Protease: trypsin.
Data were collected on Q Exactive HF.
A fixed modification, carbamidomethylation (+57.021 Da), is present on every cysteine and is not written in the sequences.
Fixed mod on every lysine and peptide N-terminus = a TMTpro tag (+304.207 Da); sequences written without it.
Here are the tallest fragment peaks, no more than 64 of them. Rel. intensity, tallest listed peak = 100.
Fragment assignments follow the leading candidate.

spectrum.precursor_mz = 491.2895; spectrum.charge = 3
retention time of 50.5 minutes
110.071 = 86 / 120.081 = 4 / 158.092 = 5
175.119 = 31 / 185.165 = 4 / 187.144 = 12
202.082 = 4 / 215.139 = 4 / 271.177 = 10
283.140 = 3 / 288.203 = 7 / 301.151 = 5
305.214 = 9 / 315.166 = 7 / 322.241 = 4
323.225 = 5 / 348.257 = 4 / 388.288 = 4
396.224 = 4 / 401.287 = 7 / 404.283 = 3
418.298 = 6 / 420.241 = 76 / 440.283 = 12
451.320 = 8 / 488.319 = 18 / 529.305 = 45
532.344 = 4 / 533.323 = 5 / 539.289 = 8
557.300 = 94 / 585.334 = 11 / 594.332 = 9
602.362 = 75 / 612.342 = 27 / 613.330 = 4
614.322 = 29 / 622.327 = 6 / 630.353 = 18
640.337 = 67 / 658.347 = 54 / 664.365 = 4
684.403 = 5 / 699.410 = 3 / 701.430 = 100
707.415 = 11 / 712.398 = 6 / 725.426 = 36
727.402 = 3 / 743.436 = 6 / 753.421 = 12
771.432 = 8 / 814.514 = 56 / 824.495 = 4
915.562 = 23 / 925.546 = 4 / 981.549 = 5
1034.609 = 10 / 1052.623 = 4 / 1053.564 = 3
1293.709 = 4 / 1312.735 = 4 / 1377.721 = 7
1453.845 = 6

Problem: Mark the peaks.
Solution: y1 (175.119) | y2 (288.203) | y3 (401.287) | y4 (488.319) | y5 (602.362) | y6 (701.430) | y7 (814.514) | y8 (915.562) | y9 (1052.623) | b1 (420.241) | b2 (557.300) | b3 (658.347) | b4 (771.432) | y1-NH3 (158.092) | y2-NH3 (271.177) | y5-NH3 (585.334) | y6-NH3 (684.403) | y9-H2O (1034.609) | b2-H2O (539.289) | b3-H2O (640.337) | b4-H2O (753.421) | b7-H2O (1053.564) | a2 (529.305) | a3 (630.353) | a4 (743.436) | TL-CO internal (187.144) | NS internal (202.082) | TL internal (215.139) | VNS-H2O internal (283.140) | VNS internal (301.151) | NSL internal (315.166) | imm H (110.071) | whole tag (305.214)

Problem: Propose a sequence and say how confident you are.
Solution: DHTLVNSLIR
Estimated probability: 0.99
Not ruled out: none in contention

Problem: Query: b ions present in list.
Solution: b1, b2, b3 and b4.

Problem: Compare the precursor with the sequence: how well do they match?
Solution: Calc. m/z 491.2899, error -0.8 ppm.

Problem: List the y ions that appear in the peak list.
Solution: y1, y2, y3, y4, y5, y6, y7, y8 and y9.